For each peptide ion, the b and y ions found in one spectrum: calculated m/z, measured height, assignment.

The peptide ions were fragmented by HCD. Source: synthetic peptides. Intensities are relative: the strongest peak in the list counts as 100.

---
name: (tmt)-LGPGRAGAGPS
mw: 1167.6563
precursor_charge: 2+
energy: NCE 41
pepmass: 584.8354
moz: [106.05, 203.10, 260.12, 331.16, 343.25, 355.73, 400.28, 419.76, 455.28, 459.22, 483.79, 532.31, 554.35, 672.34, 710.45, 769.40, 826.42, 838.51, 966.57]
rel_int: [3, 95, 32, 3, 60, 15, 42, 6, 4, 5, 10, 5, 24, 5, 3, 34, 100, 5, 7]
assignment: ["y1", "y2", "y3", "y4", "b1", "b5++", "b2", "b7++", "b8++", "y6", "b9++", "b10++", "b4", "y8", "b5", "y9", "y10", "b7", "b9"]

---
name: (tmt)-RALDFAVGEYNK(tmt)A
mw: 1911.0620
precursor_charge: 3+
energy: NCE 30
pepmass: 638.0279
moz: [285.70, 343.21, 362.71, 386.27, 416.75, 427.23, 447.31, 452.27, 455.75, 501.80, 505.28, 530.31, 561.36, 570.39, 594.83, 676.36, 685.42, 724.42, 733.39, 832.49, 853.46, 903.52, 910.48, 1002.59, 1009.55, 1059.61, 1080.59, 1188.66, 1227.66]
rel_int: [1, 100, 6, 1, 14, 1, 24, 59, 1, 65, 4, 30, 46, 1, 76, 22, 7, 37, 13, 4, 10, 19, 50, 10, 8, 4, 2, 6, 12]
assignment: ["b3++", "b4++", "y4++", "b1", "b5++", "y5++", "y2", "b6++", "y6++", "b7++", "y7++", "b8++", "y3", "b3", "b9++", "b10++", "b4", "y4", "b11++", "b5", "y5", "b6", "y6", "b7", "y7", "b8", "y8", "b9", "y9"]

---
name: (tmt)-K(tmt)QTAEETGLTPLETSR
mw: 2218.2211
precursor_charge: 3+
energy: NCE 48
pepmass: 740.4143
moz: [175.12, 262.15, 294.22, 351.69, 358.25, 363.20, 408.77, 444.29, 492.24, 508.81, 573.33, 587.43, 605.33, 623.86, 652.37, 702.38, 708.91, 715.49, 803.43, 816.53, 887.57, 916.51, 973.53, 1016.61, 1074.58, 1145.66, 1203.62, 1303.73]
rel_int: [100, 32, 34, 3, 54, 68, 77, 48, 33, 79, 67, 32, 26, 31, 57, 60, 4, 13, 8, 10, 9, 4, 12, 9, 12, 6, 5, 5]
assignment: ["y1", "y2", "b1++", "y6++", "b2++", "y3", "b3++", "b4++", "y4", "b5++", "b6++", "b1", "y5", "b7++", "b8++", "y6", "b9++", "b2", "y7", "b3", "b4", "y8", "y9", "b5", "y10", "b6", "y11", "b8"]

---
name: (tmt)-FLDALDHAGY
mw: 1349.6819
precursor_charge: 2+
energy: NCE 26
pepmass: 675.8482
moz: [182.08, 239.10, 310.14, 377.24, 447.20, 490.32, 521.28, 556.80, 562.23, 585.31, 605.35, 746.35, 789.47, 904.50, 1041.56]
rel_int: [3, 2, 3, 3, 13, 2, 100, 85, 5, 48, 16, 6, 7, 42, 3]
assignment: ["y1", "y2", "y3", "b1", "y4", "b2", "b7++", "b8++", "y5", "b9++", "b3", "y7", "b5", "b6", "b7"]

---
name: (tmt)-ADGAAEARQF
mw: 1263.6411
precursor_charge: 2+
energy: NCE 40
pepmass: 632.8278
moz: [166.09, 294.14, 301.21, 416.23, 450.25, 473.26, 486.26, 521.28, 544.29, 550.29, 615.33, 650.33, 721.36, 744.37, 792.40, 815.41, 849.42, 964.45]
rel_int: [14, 13, 27, 91, 5, 26, 58, 89, 75, 8, 91, 5, 7, 100, 6, 32, 96, 20]
assignment: ["y1", "y2", "b1", "b2", "y3", "b3", "b8++", "y4", "b4", "b9++", "b5", "y5", "y6", "b6", "y7", "b7", "y8", "y9"]

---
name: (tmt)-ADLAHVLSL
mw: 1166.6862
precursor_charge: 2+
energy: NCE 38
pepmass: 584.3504
moz: [110.07, 219.13, 332.22, 369.21, 416.23, 418.75, 475.29, 518.80, 529.32, 600.36, 737.41]
rel_int: [45, 4, 1, 100, 6, 16, 2, 2, 7, 64, 10]
assignment: ["Imm-H", "y2", "y3", "b5++", "b2", "b6++", "b7++", "b8++", "b3", "b4", "b5"]

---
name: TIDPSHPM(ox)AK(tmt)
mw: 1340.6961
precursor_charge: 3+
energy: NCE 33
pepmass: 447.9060
moz: [215.14, 330.17, 346.20, 376.28, 414.73, 447.31, 458.25, 506.78, 564.29, 594.35, 620.83, 691.40]
rel_int: [18, 3, 29, 13, 26, 96, 9, 100, 74, 6, 6, 69]
assignment: ["b2", "b3", "y4++", "y1", "y5++", "y2", "y6++", "y7++", "y8++", "y3", "y9++", "y4"]

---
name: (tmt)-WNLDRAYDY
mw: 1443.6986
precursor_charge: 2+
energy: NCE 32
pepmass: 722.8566
moz: [297.11, 416.25, 457.76, 530.29, 574.81, 632.32, 643.38, 687.31, 758.40, 1029.46]
rel_int: [6, 6, 11, 6, 11, 100, 11, 22, 33, 11]
assignment: ["y2", "b1", "b5++", "b2", "b7++", "b8++", "b3", "y5", "b4", "y8"]

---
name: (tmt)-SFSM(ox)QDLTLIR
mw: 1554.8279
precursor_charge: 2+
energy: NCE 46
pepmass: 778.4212
moz: [175.12, 288.20, 317.20, 401.29, 464.27, 502.33, 551.30, 615.42, 698.34, 730.45, 826.40, 858.50, 941.42, 1092.57]
rel_int: [100, 18, 52, 16, 32, 10, 47, 69, 5, 6, 1, 6, 2, 2]
assignment: ["y1", "y2", "b1", "y3", "b2", "y4", "b3", "y5", "b4", "y6", "b5", "y7", "b6", "y9"]

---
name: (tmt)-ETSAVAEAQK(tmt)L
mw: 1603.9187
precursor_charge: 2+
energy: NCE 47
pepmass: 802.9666
moz: [359.21, 460.26, 489.36, 547.29, 617.42, 618.33, 688.46, 717.40, 788.44, 817.50, 888.54, 917.48, 987.60, 988.51, 1058.64, 1116.57]
rel_int: [87, 43, 26, 76, 9, 100, 14, 49, 28, 4, 7, 21, 1, 6, 1, 2]
assignment: ["b1", "b2", "y2", "b3", "y3", "b4", "y4", "b5", "b6", "y5", "y6", "b7", "y7", "b8", "y8", "b9"]

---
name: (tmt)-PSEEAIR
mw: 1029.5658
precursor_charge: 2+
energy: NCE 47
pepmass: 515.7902
moz: [175.12, 288.20, 359.24, 414.26, 488.28, 543.30, 672.34, 704.36, 743.38]
rel_int: [100, 7, 23, 6, 16, 26, 59, 8, 29]
assignment: ["y1", "y2", "y3", "b2", "y4", "b3", "b4", "y6", "b5"]

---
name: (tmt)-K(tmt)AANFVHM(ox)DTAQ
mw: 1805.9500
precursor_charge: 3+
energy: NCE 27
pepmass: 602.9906
moz: [147.08, 218.11, 319.16, 365.25, 495.81, 545.34, 613.87, 687.39, 718.28, 744.91, 795.43, 1089.68]
rel_int: [100, 6, 3, 1, 4, 15, 19, 3, 3, 6, 6, 1]
assignment: ["y1", "y2", "y3", "b3++", "b5++", "b6++", "b7++", "b8++", "y6", "b9++", "b10++", "b6"]

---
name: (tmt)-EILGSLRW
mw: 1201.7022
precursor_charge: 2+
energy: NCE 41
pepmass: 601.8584
moz: [205.10, 359.21, 361.20, 472.30, 499.81, 585.38, 618.34, 642.40, 729.43, 731.42, 842.52, 844.50]
rel_int: [17, 73, 10, 62, 18, 39, 18, 63, 100, 17, 22, 51]
assignment: ["y1", "b1", "y2", "b2", "b7++", "b3", "y5", "b4", "b5", "y6", "b6", "y7"]